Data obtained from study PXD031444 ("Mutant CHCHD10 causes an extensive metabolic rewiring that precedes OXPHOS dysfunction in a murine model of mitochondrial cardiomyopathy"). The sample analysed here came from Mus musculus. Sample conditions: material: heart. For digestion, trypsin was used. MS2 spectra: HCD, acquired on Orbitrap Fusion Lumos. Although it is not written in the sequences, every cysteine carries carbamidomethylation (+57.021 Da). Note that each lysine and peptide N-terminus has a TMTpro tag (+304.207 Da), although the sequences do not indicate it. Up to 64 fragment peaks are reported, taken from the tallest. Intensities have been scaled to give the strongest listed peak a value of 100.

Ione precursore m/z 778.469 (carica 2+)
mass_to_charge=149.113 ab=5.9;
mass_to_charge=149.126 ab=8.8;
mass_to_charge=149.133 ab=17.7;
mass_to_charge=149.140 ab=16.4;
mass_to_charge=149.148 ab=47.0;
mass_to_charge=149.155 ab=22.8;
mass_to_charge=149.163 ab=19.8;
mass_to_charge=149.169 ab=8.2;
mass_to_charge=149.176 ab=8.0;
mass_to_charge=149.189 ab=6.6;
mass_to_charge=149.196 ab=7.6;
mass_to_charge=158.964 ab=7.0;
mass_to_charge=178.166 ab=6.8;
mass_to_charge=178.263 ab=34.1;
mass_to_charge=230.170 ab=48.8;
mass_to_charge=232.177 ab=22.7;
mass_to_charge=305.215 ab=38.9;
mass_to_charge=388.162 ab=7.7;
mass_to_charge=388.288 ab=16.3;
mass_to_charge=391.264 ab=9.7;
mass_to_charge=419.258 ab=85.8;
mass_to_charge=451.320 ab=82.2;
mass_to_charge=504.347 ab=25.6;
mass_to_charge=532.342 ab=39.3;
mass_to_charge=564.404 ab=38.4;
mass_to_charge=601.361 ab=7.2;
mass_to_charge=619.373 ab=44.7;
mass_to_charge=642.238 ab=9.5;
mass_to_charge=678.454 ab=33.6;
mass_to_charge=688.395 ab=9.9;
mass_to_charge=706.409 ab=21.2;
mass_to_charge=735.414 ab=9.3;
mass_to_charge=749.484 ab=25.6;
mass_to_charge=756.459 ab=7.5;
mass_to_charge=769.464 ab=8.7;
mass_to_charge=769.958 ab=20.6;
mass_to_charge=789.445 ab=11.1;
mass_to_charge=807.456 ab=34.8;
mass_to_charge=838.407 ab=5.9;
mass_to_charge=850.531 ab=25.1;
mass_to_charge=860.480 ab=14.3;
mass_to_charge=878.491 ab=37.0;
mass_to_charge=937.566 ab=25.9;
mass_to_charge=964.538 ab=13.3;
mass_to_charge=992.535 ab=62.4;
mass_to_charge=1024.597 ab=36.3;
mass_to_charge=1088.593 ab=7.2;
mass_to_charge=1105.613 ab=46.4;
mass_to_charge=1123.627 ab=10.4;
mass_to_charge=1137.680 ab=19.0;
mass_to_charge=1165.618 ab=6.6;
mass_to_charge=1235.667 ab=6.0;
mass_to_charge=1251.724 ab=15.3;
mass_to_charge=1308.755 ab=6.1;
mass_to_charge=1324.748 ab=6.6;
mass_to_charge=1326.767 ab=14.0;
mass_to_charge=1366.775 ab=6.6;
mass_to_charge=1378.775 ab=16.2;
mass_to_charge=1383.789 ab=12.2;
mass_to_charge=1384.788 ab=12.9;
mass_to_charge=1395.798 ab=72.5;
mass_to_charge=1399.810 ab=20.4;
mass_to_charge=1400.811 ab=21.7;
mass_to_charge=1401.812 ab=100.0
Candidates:
1. NLSSTANLK: 0.99
Modifications: only the fixed ones
Chemical formula: C55[13C]14H120N14[15N]4O21
Monoisotopic mass: 1554.9227 Da
Intensity explained: 55%
Cleavages seen: 8 of 8
Protein's organism: Mus musculus
Observed mass: 1554.923 Da
Ions assigned:
mass_to_charge=149.113 ab=5.9 assignment=unassigned;
mass_to_charge=149.126 ab=8.8 assignment=unassigned;
mass_to_charge=149.133 ab=17.7 assignment=unassigned;
mass_to_charge=149.140 ab=16.4 assignment=unassigned;
mass_to_charge=149.148 ab=47.0 assignment=unassigned;
mass_to_charge=149.155 ab=22.8 assignment=unassigned;
mass_to_charge=149.163 ab=19.8 assignment=unassigned;
mass_to_charge=149.169 ab=8.2 assignment=unassigned;
mass_to_charge=149.176 ab=8.0 assignment=unassigned;
mass_to_charge=149.189 ab=6.6 assignment=unassigned;
mass_to_charge=149.196 ab=7.6 assignment=unassigned;
mass_to_charge=158.964 ab=7.0 assignment=unassigned;
mass_to_charge=178.166 ab=6.8 assignment=unassigned;
mass_to_charge=178.263 ab=34.1 assignment=unassigned;
mass_to_charge=230.170 ab=48.8 assignment=unassigned;
mass_to_charge=232.177 ab=22.7 assignment=unassigned;
mass_to_charge=305.215 ab=38.9 assignment=cleaved tag;
mass_to_charge=388.162 ab=7.7 assignment=unassigned;
mass_to_charge=388.288 ab=16.3 assignment=unassigned;
mass_to_charge=391.264 ab=9.7 assignment=a1+;
mass_to_charge=419.258 ab=85.8 assignment=b1+;
mass_to_charge=451.320 ab=82.2 assignment=y1+;
mass_to_charge=504.347 ab=25.6 assignment=a2+;
mass_to_charge=532.342 ab=39.3 assignment=b2+;
mass_to_charge=564.404 ab=38.4 assignment=y2+;
mass_to_charge=601.361 ab=7.2 assignment=b3-H2O+;
mass_to_charge=619.373 ab=44.7 assignment=b3+;
mass_to_charge=642.238 ab=9.5 assignment=unassigned;
mass_to_charge=678.454 ab=33.6 assignment=y3+;
mass_to_charge=688.395 ab=9.9 assignment=b4-H2O+;
mass_to_charge=706.409 ab=21.2 assignment=b4+;
mass_to_charge=735.414 ab=9.3 assignment=unassigned;
mass_to_charge=749.484 ab=25.6 assignment=y4+;
mass_to_charge=756.459 ab=7.5 assignment=unassigned;
mass_to_charge=769.464 ab=8.7 assignment=p-H2O++;
mass_to_charge=769.958 ab=20.6 assignment=p-NH3++;
mass_to_charge=789.445 ab=11.1 assignment=b5-H2O+;
mass_to_charge=807.456 ab=34.8 assignment=b5+;
mass_to_charge=838.407 ab=5.9 assignment=unassigned;
mass_to_charge=850.531 ab=25.1 assignment=y5+;
mass_to_charge=860.480 ab=14.3 assignment=b6-H2O+;
mass_to_charge=878.491 ab=37.0 assignment=b6+;
mass_to_charge=937.566 ab=25.9 assignment=y6+;
mass_to_charge=964.538 ab=13.3 assignment=a7+;
mass_to_charge=992.535 ab=62.4 assignment=b7+;
mass_to_charge=1024.597 ab=36.3 assignment=y7+;
mass_to_charge=1088.593 ab=7.2 assignment=b8-NH3+;
mass_to_charge=1105.613 ab=46.4 assignment=b8+;
mass_to_charge=1123.627 ab=10.4 assignment=unassigned;
mass_to_charge=1137.680 ab=19.0 assignment=y8+;
mass_to_charge=1165.618 ab=6.6 assignment=unassigned;
mass_to_charge=1235.667 ab=6.0 assignment=unassigned;
mass_to_charge=1251.724 ab=15.3 assignment=unassigned;
mass_to_charge=1308.755 ab=6.1 assignment=unassigned;
mass_to_charge=1324.748 ab=6.6 assignment=unassigned;
mass_to_charge=1326.767 ab=14.0 assignment=unassigned;
mass_to_charge=1366.775 ab=6.6 assignment=unassigned;
mass_to_charge=1378.775 ab=16.2 assignment=unassigned;
mass_to_charge=1383.789 ab=12.2 assignment=unassigned;
mass_to_charge=1384.788 ab=12.9 assignment=unassigned;
mass_to_charge=1395.798 ab=72.5 assignment=unassigned;
mass_to_charge=1399.810 ab=20.4 assignment=unassigned;
mass_to_charge=1400.811 ab=21.7 assignment=unassigned;
mass_to_charge=1401.812 ab=100.0 assignment=unassigned